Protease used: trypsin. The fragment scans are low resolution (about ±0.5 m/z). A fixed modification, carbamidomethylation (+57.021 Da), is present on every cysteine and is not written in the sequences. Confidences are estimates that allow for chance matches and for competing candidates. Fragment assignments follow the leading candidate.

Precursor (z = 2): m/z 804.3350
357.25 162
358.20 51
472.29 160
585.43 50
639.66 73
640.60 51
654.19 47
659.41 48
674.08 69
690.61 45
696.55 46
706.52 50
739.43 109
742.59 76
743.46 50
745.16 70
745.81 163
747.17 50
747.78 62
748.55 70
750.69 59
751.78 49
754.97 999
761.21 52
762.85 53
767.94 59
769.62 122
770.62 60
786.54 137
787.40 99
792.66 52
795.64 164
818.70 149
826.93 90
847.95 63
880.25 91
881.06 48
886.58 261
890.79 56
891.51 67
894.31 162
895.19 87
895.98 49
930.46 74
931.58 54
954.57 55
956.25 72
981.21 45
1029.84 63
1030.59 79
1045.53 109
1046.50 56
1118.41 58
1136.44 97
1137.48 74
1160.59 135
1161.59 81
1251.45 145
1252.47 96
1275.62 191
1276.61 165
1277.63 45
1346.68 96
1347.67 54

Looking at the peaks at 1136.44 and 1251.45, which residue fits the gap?
gap=115.01; residue=aspartate (D); residue mass=115.03

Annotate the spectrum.
357.25 → y3
472.29 → y4
585.43 → y5
930.46 → y8
1045.53 → y9
1160.59 → y10
1275.62 → y11
1346.68 → y12
1136.44 → b11
1251.45 → b12
1118.41 → b11-H2O
795.64 → precursor-H2O++
358.20 → y3 M+1
931.58 → y8 M+1
1046.50 → y9 M+1
1137.48 → b11 M+1
1161.59 → y10 M+1
1252.47 → b12 M+1
1276.61 → y11 M+1
1347.67 → y12 M+1

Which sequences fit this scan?
1. GGFADDDDDDIDPIK: near certain, 99%

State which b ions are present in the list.
b11 and b12.

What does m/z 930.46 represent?
At m/z 930.46: y8, corresponding to the last 8 residues (DDDIDPIK), charge 1+.

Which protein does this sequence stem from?
Eukaryotic translation initiation factor 5B (CHLRE_02g078100v5, A0A2K3E0D8), residues 52 to 66.

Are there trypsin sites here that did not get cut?
Zero.